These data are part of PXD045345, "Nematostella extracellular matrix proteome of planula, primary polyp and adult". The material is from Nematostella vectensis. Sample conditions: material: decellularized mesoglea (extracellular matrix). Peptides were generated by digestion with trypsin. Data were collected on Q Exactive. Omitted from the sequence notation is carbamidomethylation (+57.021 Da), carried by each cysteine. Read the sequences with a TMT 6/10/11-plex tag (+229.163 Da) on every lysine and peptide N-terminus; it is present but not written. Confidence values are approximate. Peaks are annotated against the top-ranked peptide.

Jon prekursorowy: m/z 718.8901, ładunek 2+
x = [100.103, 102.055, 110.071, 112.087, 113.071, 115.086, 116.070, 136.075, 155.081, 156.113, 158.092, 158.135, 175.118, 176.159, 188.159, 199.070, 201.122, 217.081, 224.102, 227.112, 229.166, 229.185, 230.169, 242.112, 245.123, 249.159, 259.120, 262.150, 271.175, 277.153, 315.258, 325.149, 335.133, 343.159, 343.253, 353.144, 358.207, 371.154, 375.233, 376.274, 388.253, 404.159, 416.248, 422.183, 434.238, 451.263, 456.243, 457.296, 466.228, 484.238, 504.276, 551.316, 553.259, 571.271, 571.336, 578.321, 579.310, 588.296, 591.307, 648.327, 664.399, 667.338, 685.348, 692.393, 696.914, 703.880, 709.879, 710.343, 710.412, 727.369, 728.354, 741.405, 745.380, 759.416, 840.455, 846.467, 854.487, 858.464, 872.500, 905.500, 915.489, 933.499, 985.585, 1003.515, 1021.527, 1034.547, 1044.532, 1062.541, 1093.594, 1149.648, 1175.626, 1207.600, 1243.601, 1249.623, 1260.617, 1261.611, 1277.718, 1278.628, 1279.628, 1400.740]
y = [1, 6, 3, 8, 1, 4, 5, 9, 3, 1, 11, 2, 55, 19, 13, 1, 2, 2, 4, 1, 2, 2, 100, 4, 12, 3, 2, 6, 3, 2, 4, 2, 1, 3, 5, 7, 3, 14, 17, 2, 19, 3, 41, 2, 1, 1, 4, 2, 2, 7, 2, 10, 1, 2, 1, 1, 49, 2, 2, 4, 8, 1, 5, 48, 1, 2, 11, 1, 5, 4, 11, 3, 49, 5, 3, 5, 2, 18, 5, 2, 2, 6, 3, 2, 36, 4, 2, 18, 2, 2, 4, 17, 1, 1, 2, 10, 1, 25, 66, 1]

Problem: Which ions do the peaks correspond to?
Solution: 175.118 y1+; 262.150 y2+; 375.233 y3+; 504.276 y4+; 591.307 y5+; 648.327 y6+; 745.380 y7+; 858.464 y8+; 1021.527 y9+; 416.248 b1+; 579.310 b2+; 692.393 b3+; 846.467 b5+; 933.499 b6+; 1062.541 b7+; 1175.626 b8+; 158.092 y1-NH3+; 245.123 y2-NH3+; 358.207 y3-NH3+; 727.369 y7-H2O+; 728.354 y7-NH3+; 840.455 y8-H2O+; 1003.515 y9-H2O+; 915.489 b6-H2O+; 1044.532 b7-H2O+; 388.253 a1+; 551.316 a2+; 664.399 a3+; 905.500 a6+; 1034.547 a7+; 709.879 p-H2O++; 155.081 internal PG; 199.070 internal SE-H2O; 201.122 internal IS; 217.081 internal SE; 224.102 internal PGS-H2O; 242.112 internal PGS; 249.159 internal YL-CO; 277.153 internal YL; 371.154 internal PGSE; 484.238 internal PGSEI; 571.271 internal PGSEIS; 102.055 immonium E; 112.087 immonium R-NH3; 136.075 immonium Y; 230.169 cleaved tag

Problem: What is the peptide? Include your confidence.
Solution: WYLPGSEISR - secure, 99%